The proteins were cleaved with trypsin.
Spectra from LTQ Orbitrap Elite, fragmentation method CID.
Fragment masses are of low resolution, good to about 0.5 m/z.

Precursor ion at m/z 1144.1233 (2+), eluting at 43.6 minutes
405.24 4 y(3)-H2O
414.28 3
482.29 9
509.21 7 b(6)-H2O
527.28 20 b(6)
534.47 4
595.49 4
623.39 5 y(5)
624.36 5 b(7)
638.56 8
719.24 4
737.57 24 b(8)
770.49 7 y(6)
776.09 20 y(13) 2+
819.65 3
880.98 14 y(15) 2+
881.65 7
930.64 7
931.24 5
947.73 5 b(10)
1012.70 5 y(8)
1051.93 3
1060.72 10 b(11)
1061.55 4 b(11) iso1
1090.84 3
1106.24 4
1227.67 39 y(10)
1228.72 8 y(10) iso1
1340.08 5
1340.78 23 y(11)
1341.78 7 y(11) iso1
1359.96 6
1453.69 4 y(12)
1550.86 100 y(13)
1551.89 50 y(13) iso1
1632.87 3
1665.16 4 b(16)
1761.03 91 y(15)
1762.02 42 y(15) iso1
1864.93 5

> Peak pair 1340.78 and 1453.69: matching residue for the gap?
Gap of 112.91 observed, consistent with residue mass 113.08 for leucine or isoleucine (L/I).

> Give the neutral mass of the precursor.
The expression (m/z − 1.00728) × 2 evaluates to 2286.232 Da.

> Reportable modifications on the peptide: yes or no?
No, none to report.

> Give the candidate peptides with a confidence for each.
1. LAGGEVPIPLITNNQFTVEFK, almost certain, 99%

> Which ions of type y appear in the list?
y5, y6, y8, y10, y11, y12, y13 and y15.

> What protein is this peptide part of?
Protein transporter, outer bacterial membrane secretin (Secretin) family (MXAN_3106, Q1D7R4, Myxococcus xanthus), residues 317 to 337.

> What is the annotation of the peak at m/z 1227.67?
The ion at m/z 1227.67 is y(10), corresponding to the last 10 residues (TNNQFTVEFK), charge 1+.

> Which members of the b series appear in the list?
b6, b7, b8, b10, b11 and b16.